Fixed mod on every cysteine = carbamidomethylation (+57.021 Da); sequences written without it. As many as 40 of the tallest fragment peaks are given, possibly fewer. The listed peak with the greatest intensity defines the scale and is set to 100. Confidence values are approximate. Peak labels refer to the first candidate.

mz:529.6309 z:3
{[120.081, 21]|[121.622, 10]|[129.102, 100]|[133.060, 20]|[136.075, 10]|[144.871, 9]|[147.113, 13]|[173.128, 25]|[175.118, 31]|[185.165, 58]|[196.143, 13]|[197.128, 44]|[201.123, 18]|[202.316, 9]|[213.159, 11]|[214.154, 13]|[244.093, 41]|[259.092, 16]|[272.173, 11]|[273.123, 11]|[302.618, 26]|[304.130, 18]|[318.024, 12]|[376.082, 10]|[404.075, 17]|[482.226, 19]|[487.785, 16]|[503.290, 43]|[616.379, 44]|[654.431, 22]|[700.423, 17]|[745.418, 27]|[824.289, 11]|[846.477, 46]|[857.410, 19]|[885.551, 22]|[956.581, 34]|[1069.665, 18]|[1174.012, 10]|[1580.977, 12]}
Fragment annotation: {"y1": 175.118, "y4": 503.290, "y5": 616.379, "y6": 745.418, "y7": 846.477, "y8²⁺": 487.785, "b4-H2O": 482.226, "a2": 214.154}
Best match: QLEELKTELSQLR
Reliability: very high
Mods: none
Elemental formula: C68H119N19O24
Bonds covered: 6 of 12
Neutral mass: 1585.871 Da
Stretches of unproven order: Q1-L5, S10-L12

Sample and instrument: Sample: Aspergillus brasiliensis CBS 101740. Sample conditions: strain: CBS 101740; material: conidia; treatment: pulsed light; dose: 1.24 J/cm2. Peptides were produced with trypsin as the protease. The mass spectrometer used for acquisition was Q Exactive HF.